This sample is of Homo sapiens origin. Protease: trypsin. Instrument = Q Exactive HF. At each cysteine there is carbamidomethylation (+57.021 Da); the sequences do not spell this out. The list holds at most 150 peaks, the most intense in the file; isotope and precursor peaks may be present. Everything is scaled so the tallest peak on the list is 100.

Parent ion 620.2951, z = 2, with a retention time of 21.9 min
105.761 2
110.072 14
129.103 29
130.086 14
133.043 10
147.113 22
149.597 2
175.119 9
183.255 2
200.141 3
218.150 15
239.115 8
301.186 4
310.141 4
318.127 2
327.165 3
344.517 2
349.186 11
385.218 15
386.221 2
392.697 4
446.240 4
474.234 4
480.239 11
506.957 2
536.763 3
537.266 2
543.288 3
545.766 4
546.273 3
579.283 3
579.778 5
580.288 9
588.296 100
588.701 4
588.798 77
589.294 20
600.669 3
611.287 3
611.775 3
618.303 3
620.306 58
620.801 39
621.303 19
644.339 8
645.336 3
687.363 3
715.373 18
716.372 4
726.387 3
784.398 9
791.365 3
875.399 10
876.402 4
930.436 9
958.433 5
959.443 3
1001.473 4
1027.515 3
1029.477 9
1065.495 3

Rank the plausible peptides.
RLDSATACM(ox)AK
Estimated confidence: almost certain, 99%

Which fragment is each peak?
- 129.103: y1-H2O
- 130.086: y1-NH3
- 133.043: C(cam) immonium
- 147.113: y1
- 200.141: y2-H2O
- 218.150: y2
- 301.186: y3-CH4SO
- 349.186: b7-H2O^2
- 385.218: b3
- 386.221: b3 13C
- 543.288: b5
- 588.296: prec-CH4SO^2
- 588.798: prec-CH4SO^2 13C
- 589.294: prec-CH4SO^2 13C2
- 611.287: prec-H2O^2
- 611.775: prec-NH3^2
- 644.339: b6
- 645.336: b6 13C
- 715.373: b7
- 716.372: b7 13C
- 875.399: b8
- 876.402: b8 13C
- 1029.477: b10-CH4SO

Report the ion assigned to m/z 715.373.
Identity of m/z 715.373: b7 - the first 7 residues (RLDSATA), charge 1+.